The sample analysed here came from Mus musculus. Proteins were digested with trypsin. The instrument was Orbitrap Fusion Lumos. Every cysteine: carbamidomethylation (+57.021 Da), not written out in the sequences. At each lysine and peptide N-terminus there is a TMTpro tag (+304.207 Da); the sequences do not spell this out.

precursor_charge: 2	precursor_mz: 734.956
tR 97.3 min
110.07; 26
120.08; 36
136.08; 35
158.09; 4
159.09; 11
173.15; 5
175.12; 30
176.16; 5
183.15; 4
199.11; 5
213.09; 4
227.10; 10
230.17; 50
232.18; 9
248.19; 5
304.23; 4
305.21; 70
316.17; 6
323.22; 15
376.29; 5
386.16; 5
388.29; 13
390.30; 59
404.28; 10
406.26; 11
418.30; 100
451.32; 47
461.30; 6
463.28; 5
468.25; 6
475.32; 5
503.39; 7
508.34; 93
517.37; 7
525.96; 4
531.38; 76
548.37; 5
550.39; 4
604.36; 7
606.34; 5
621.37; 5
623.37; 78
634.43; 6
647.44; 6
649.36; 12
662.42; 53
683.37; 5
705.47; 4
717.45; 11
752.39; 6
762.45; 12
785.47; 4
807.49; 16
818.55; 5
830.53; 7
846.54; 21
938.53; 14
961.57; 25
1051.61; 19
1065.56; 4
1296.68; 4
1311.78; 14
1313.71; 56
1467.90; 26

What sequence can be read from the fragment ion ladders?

The precursor ion (m/z 734.956, charge 2+) has a neutral mass of 1467.897 Da.

The y series goes from the C-terminus, and its starting value is water plus a proton (19.018):
y1 451.32: +432.30 = K(+304.21)
y2 508.34: +57.02 = G
y3 623.37: +115.03 = a mass that would fit D
y5 807.49: +184.12 = a gap that fits A + L/I (order open)
y6 938.53: +131.04 = M
y7 1051.61: +113.08 = L/I
What is left from the last y ion to MH+: 417.29 = L/I with the terminal +304.21

b series (read from the N-terminus; start 1.007, a proton):
b1 418.30: +417.29 = L/I with the terminal +304.21
b2 531.38: +113.08 = L/I
b3 662.42: +131.04 = M
b5 846.54: +184.12 = a gap that fits A + L/I (order open)
b6 961.57: +115.03 = a mass that would fit D
Mass difference, last b ion to MH+ minus H2O: 489.32 = a gap that fits G + K(+304.21) (order open)

These steps get as far as LLM<gap 184.12><gap 115.03>GK, leaving the gaps open. Read L as L or I.

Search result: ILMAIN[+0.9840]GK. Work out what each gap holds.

AI accounts for the 184.12 gap (calc. 184.121).
N[+0.9840] accounts for the 115.03 gap (calc. 115.027).
The whole peptide comes to 1467.898 Da, against 1467.897 measured.

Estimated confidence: 99%
Assigned peaks: {"b1": 418.30, "y2": 508.34, "y3": 623.37, "b2": 531.38, "cleaved tag": 305.21, "a1": 390.30, "b3": 662.42, "y1": 451.32, "b6": 961.57, "b5": 846.54, "y7": 1051.61, "y5": 807.49, "y6": 938.53, "a2": 503.39, "a3": 634.43, "int(LMA)": 316.17, "y3-NH3": 606.34, "a5": 818.55}